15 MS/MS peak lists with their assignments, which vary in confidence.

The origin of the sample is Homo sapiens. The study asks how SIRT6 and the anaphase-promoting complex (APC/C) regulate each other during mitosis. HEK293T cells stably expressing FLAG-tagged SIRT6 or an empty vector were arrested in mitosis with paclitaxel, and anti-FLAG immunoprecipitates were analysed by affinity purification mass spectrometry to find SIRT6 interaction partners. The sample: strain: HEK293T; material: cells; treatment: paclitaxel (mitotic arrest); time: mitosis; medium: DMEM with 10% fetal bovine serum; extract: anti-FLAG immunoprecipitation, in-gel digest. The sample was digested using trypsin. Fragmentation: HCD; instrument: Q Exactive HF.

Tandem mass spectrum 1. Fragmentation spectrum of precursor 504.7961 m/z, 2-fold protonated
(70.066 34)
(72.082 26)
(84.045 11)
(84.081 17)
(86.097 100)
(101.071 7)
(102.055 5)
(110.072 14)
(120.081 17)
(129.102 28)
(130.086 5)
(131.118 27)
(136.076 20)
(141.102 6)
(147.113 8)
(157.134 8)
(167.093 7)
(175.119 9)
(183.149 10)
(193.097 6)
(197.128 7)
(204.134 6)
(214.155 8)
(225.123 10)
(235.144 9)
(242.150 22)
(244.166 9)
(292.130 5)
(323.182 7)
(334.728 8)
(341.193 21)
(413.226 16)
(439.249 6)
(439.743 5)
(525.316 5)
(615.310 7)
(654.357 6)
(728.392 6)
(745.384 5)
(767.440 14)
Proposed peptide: LQLEAIH(cam)K
Confidence in the match: more likely than not, 75%
Close rivals: none of these - less likely, 25%
Labelled peaks:
147.113	y1
341.193	y2
525.316	y4
654.357	y5
767.440	y6
242.150	b2
129.102	y1-H2O
130.086	y1-NH3
323.182	y2-H2O
439.249	y7-H2O++
439.743	y7-NH3++
225.123	b2-NH3
214.155	a2
84.045	Imm-E-H2O
84.081	Imm-K-NH3
86.097	Imm-L/I
101.071	Imm-Q
102.055	Imm-E
110.072	Imm-H

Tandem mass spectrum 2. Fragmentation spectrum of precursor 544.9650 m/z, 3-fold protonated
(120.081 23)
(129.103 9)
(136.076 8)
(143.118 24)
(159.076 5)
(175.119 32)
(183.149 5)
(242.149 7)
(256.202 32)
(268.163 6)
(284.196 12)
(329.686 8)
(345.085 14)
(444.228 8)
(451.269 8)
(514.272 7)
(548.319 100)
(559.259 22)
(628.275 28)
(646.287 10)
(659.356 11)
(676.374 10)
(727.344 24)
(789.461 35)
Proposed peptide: (cam)-LLC(cam)DSVVLQPYLR
Confidence in the match: more likely than not, 75%
Close rivals: none of these - less likely, 25%
Labelled peaks:
175.119	y1
451.269	y3
548.319	y4
676.374	y5
789.461	y6
284.196	b2
444.228	b3
559.259	b4
646.287	b5
659.356	y5-NH3
628.275	b5-H2O
727.344	b6-H2O
143.118	a1
256.202	a2
242.149	internal-LQ
136.076	Imm-Y

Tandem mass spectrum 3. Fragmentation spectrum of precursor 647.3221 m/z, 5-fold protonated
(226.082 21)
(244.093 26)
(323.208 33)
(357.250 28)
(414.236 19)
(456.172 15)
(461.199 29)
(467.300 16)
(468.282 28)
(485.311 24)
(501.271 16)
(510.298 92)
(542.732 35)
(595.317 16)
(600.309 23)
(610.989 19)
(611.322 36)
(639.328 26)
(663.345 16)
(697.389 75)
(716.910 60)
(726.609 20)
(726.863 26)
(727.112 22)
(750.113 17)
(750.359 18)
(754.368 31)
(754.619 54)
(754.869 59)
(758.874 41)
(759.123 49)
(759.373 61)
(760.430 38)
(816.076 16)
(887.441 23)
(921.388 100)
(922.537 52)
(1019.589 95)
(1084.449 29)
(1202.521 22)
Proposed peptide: SLENETLNKEEDC(pam)HSPTSKPPKPDQPLK
Confidence in the match: less likely, 30%
Close rivals: none of these - more likely than not, 70%
Labelled peaks:
357.250	y3
485.311	y4
697.389	y6
922.537	y8
1019.589	y9
510.298	y9++
716.910	y13++
760.430	y14++
610.989	y16+++
816.076	y21+++
467.300	y4-H2O
468.282	y4-NH3
323.208	internal-KPP
414.236	internal-PTSK
663.345	internal-PPKPDQ
611.322	y16+++ 13C

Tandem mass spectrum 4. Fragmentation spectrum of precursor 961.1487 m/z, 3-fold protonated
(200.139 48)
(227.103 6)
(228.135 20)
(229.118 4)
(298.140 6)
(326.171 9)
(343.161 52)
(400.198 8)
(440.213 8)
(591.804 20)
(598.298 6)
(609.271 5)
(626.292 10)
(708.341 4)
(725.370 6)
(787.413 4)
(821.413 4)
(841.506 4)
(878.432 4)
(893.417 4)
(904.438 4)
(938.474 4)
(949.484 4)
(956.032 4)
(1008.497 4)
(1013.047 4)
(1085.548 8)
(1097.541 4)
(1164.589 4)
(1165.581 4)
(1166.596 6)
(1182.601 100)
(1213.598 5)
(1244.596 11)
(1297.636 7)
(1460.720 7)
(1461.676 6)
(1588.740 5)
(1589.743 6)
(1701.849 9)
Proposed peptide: (cam)-GIDIPEVNWVLQYDPPSNASAFVHR
Confidence in the match: less likely, 35%
Close rivals: none of these - more likely than not, 65%
Labelled peaks:
1085.548	y10
1182.601	y11
591.804	y11++
1297.636	y12
1588.740	y14
1213.598	y21++
228.135	b2
343.161	b3
1164.589	y11-H2O
1165.581	y11-NH3
878.432	b8-NH3
200.139	a2
227.103	internal-PE
229.118	internal-ID
326.171	internal-DIP
400.198	internal-VNW
440.213	internal-PEVN
626.292	internal-PEVNW
1589.743	y14 13C

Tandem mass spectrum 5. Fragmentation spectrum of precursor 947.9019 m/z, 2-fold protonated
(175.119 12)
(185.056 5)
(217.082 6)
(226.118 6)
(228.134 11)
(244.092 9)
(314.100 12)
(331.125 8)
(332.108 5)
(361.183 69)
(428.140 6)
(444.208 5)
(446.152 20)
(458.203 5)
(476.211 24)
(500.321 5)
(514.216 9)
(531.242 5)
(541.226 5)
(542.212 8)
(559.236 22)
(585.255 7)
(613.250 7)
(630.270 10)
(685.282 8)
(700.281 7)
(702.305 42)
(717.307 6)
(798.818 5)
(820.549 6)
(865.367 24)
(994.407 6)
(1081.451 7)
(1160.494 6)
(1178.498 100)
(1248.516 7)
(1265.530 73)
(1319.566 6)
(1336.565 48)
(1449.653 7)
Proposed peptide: DSENLASPSEYPEN(deam)GER
Confidence in the match: almost certain, 99%
Modified residues: deamidation on N14
Bond coverage: 12 of 16
Labelled peaks:
175.119	y1
361.183	y3
476.211	y4
702.305	y6
865.367	y7
994.407	y8
1081.451	y9
541.226	y9++
1178.498	y10
1265.530	y11
1336.565	y12
1449.653	y13
332.108	b3
446.152	b4
559.236	b5
630.270	b6
717.307	b7
458.203	y4-H2O
685.282	y6-NH3
1160.494	y10-H2O
1248.516	y11-NH3
185.056	b2-H2O
314.100	b3-H2O
428.140	b4-H2O
542.212	b5-NH3
613.250	b6-NH3
700.281	b7-NH3
531.242	a5
217.082	internal-SE
228.134	internal-NL
244.092	internal-EN
331.125	internal-SEN
444.208	internal-SENL

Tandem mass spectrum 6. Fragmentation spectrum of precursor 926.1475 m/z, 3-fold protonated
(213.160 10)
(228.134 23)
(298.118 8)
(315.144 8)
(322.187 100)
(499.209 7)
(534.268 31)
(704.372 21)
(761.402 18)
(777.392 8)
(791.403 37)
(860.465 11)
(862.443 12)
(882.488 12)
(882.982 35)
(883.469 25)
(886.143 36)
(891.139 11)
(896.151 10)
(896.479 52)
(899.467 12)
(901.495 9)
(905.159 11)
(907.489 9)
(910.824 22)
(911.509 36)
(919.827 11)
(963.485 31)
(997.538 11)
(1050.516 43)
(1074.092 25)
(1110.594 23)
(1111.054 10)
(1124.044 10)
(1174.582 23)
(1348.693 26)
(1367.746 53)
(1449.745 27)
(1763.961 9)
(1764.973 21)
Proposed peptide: LNWESPVDAPWLGTVLHVALEC(cam)LR via the M+1 peak
Confidence in the match: highly likely, 85%
Close rivals: none of these - less likely, 15%
Modified residues: carbamidomethylation on C22
Bond coverage: 7 of 23
Labelled peaks:
761.402	y6
860.465	y7
997.538	y8
1110.594	y9
1367.746	y12
1763.961	y15
882.488	y15++
228.134	b2
882.982	y15++ 13C
1764.973	y15 13C

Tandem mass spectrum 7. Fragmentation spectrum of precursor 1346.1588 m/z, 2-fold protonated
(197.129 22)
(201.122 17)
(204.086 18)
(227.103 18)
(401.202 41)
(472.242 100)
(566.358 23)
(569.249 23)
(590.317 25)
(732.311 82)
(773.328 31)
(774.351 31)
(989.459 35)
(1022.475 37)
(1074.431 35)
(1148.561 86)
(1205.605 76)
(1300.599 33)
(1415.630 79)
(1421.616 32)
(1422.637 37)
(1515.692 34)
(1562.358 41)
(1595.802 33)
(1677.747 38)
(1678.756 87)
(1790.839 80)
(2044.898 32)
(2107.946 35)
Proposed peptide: DTLAAISEVLYVDLLEGDTEC(cam)HAR via the M+1 peak
Confidence in the match: highly likely, 90%
Modified residues: carbamidomethylation on C21
Bond coverage: 8 of 23
Labelled peaks:
773.328	y6
1074.431	y9
1300.599	y11
1415.630	y12
1677.747	y14
1790.839	y15
401.202	b4
472.242	b5
1678.756	y14 13C

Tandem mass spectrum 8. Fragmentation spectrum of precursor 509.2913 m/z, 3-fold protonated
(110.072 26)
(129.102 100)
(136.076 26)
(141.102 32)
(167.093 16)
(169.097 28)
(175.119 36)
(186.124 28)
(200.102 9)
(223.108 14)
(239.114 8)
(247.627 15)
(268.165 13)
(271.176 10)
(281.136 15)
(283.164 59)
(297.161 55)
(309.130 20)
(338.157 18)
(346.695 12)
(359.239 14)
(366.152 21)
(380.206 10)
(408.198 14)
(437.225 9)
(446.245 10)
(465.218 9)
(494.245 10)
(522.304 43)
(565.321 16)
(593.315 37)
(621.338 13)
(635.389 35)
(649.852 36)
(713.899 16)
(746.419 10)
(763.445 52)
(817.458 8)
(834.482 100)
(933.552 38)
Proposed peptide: VKGGGH(cam)VAQIYAIR
Confidence in the match: more likely than not, 65%
Close rivals: VK(cam)GGGHVAQIYAIR - less likely, 5%; none of these - less likely, 30%
Same sequence; the site is what is uncertain.
Labelled peaks under the best match:
175.119	y1
359.239	y3
522.304	y4
635.389	y5
763.445	y6
834.482	y7
933.552	y8
621.338	y11++
649.852	y12++
713.899	y13++
593.315	b6
297.161	b6++
346.695	b7++
446.245	b9++
271.176	y2-NH3
746.419	y6-NH3
817.458	y7-NH3
268.165	b3-NH3
565.321	a6
186.124	internal-KG
200.102	internal-AQ
309.130	internal-GGH(cam)
366.152	internal-GGGH(cam)
408.198	internal-GGH(cam)V
110.072	Imm-H
136.076	Imm-Y

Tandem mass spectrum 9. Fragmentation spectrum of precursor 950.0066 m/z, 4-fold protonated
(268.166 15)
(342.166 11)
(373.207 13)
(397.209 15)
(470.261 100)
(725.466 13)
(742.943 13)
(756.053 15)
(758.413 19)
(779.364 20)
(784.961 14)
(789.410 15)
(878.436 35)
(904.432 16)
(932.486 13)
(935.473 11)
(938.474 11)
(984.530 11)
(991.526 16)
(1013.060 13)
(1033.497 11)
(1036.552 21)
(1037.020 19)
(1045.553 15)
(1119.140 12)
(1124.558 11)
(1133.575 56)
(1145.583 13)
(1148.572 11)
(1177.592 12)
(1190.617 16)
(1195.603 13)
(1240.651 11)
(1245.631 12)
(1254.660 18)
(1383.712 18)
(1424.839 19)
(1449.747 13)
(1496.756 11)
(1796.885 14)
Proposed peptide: LLLPVAEYFSGVQLPPHLSPFVTEKEGDYVPPEK via the M+1 peak
Confidence in the match: about even, 60%
Close rivals: none of these - about even, 40%
Labelled peaks:
373.207	y3
470.261	y4
904.432	y8
1033.497	y9
1133.575	y20++
756.053	y20+++
1190.617	y32+++
1124.558	y20-H2O++
1245.631	y22-NH3++
268.166	internal-PVA
397.209	internal-PVAE

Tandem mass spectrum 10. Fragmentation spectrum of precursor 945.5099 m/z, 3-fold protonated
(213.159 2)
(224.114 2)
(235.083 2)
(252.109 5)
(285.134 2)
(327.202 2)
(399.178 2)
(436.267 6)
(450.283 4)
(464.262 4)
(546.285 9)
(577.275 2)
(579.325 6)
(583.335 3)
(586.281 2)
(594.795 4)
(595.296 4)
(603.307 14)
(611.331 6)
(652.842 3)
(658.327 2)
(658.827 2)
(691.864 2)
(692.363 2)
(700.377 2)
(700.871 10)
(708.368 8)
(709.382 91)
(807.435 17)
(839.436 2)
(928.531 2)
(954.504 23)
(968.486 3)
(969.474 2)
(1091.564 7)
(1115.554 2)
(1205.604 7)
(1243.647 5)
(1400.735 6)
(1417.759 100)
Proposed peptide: unidentified

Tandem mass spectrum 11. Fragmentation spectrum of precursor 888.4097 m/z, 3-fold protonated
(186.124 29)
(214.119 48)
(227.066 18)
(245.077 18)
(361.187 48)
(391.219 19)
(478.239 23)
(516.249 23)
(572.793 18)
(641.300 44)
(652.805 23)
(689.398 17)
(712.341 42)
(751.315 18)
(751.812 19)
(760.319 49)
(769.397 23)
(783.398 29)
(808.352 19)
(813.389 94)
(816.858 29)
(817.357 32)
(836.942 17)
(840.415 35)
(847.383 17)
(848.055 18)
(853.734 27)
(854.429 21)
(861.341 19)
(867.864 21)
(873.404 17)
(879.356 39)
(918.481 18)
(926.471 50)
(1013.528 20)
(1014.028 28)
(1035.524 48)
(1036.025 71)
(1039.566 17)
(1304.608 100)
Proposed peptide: EDEDPHRPPTSEELLTAYGYM(cam)R
Confidence in the match: less likely, 35%
Close rivals: none of these - more likely than not, 65%
Labelled peaks:
817.357	y6
516.249	y8++
572.793	y9++
245.077	b2
879.356	b7
760.319	b13++
816.858	b14++
873.404	b15++
227.066	b2-H2O
861.341	b7-H2O
751.315	b13-H2O++
751.812	b13-NH3++
808.352	b14-NH3++
391.219	internal-PHR

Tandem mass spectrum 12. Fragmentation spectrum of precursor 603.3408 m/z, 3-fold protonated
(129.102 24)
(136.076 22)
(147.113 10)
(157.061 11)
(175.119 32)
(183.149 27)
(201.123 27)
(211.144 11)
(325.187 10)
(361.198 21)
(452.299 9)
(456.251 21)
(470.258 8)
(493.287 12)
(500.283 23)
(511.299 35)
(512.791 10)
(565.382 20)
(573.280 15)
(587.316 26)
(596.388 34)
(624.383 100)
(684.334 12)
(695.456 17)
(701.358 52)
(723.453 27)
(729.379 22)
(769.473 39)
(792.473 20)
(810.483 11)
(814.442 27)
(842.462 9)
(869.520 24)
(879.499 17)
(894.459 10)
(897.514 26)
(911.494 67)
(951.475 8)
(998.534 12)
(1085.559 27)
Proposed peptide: (cam)-RIPSIVSSPLNSPLDR
Confidence in the match: more likely than not, 70%
Close rivals: none of these - less likely, 30%
Labelled peaks:
175.119	y1
500.283	y4
587.316	y5
701.358	y6
814.442	y7
911.494	y8
456.251	y8++
998.534	y9
1085.559	y10
511.299	b4
624.383	b5
723.453	b6
810.483	b7
897.514	b8
684.334	y6-NH3
493.287	b4-H2O
792.473	b7-H2O
879.499	b8-H2O
596.388	a5
695.456	a6
869.520	a8
183.149	internal-IP-CO
201.123	internal-SI
211.144	internal-IP
325.187	internal-PLN

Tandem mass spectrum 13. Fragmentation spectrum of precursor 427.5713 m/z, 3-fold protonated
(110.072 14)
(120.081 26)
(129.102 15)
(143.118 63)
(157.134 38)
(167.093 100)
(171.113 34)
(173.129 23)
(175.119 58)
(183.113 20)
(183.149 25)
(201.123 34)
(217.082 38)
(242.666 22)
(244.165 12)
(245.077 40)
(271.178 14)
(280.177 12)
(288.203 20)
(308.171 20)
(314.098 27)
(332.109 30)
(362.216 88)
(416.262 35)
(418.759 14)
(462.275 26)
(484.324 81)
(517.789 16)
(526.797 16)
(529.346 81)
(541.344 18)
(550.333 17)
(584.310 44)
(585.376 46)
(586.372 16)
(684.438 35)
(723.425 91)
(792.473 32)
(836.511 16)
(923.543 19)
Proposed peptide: IDESIH(cam)LQLR
Confidence in the match: more likely than not, 75%
Close rivals: none of these - less likely, 25%
Labelled peaks:
175.119	y1
288.203	y2
416.262	y3
529.346	y4
723.425	y5
362.216	y5++
836.511	y6
418.759	y6++
923.543	y7
462.275	y7++
526.797	y8++
584.310	y9++
271.178	y2-NH3
517.789	y8-H2O++
201.123	a2
217.082	internal-ES
245.077	internal-DE
280.177	internal-IH(cam)-CO
308.171	internal-IH(cam)
314.098	internal-DES-H2O
332.109	internal-DES
110.072	Imm-H

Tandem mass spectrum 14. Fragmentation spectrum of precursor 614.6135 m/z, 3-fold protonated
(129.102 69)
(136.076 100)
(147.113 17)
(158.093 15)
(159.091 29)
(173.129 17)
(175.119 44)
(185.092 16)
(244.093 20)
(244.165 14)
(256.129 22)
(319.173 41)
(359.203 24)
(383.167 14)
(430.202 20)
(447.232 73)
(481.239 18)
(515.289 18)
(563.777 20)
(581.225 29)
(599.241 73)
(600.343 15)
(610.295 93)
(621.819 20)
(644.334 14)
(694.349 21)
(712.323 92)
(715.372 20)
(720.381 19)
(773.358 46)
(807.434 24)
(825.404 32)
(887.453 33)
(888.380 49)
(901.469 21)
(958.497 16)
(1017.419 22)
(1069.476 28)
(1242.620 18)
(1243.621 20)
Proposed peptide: (cam)-STHSELLEDYYQSGR
Confidence in the match: about even, 55%
Close rivals: STH(cam)SELLEDYYQSGR - less likely, 15%; none of these - less likely, 30%
Same sequence; the site is what is uncertain.
Labelled peaks under the best match:
175.119	y1
319.173	y3
447.232	y4
610.295	y5
773.358	y6
888.380	y7
1017.419	y8
383.167	b3
599.241	b5
712.323	b6
825.404	b7
1069.476	b9
158.093	y1-NH3
430.202	y4-NH3
581.225	b5-H2O
136.076	Imm-Y

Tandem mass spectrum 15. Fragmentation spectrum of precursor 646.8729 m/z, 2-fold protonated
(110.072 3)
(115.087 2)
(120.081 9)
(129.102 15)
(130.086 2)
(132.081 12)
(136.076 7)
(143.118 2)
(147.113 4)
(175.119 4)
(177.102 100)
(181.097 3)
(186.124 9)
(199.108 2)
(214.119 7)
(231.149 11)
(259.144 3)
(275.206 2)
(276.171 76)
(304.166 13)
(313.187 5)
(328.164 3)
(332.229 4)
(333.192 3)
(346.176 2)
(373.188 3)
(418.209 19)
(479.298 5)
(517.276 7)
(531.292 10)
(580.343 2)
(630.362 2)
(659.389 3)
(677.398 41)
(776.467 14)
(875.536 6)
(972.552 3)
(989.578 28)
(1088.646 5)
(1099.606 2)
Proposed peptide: (cam)-FVNVVPTFGKK
Confidence in the match: highly likely, 85%
Close rivals: none of these - less likely, 15%
Modified residues: carbamidomethylation on the N-terminus
Bond coverage: 10 of 10
Labelled peaks:
147.113	y1
275.206	y2
332.229	y3
479.298	y4
580.343	y5
677.398	y6
776.467	y7
875.536	y8
989.578	y9
1088.646	y10
304.166	b2
418.209	b3
517.276	b4
129.102	y1-H2O
130.086	y1-NH3
659.389	y6-H2O
972.552	y9-NH3
177.102	a1
276.171	a2
181.097	internal-PT-H2O
186.124	internal-GK
199.108	internal-PT
214.119	internal-VN
313.187	internal-VNV
328.164	internal-PTF-H2O
333.192	internal-FGK
346.176	internal-PTF
531.292	internal-PTFGK
120.081	Imm-F